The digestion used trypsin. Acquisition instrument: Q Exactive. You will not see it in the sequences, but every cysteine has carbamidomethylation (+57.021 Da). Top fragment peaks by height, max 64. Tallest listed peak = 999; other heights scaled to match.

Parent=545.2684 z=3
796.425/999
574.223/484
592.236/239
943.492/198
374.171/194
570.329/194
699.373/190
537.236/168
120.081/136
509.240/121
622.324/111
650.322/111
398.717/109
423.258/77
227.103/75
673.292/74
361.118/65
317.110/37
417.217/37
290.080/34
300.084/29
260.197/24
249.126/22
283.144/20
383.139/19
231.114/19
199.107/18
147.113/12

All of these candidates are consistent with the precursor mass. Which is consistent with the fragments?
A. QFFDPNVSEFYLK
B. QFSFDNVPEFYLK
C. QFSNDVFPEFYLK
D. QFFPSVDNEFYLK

Candidate C.

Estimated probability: 99%
Assigned peaks: 120.081 is imm. F | 147.113 is y1 | 199.107 is internal PE-CO | 227.103 is internal PE | 260.197 is y2 | 317.110 is internal SND | 374.171 is internal FPE | 398.717 is y6²⁺ | 423.258 is y3 | 537.236 is internal PEFY | 570.329 is y4 | 574.223 is b5-H2O | 592.236 is b5 | 650.322 is internal PEFYL | 673.292 is b6-H2O | 699.373 is y5 | 796.425 is y6 | 943.492 is y7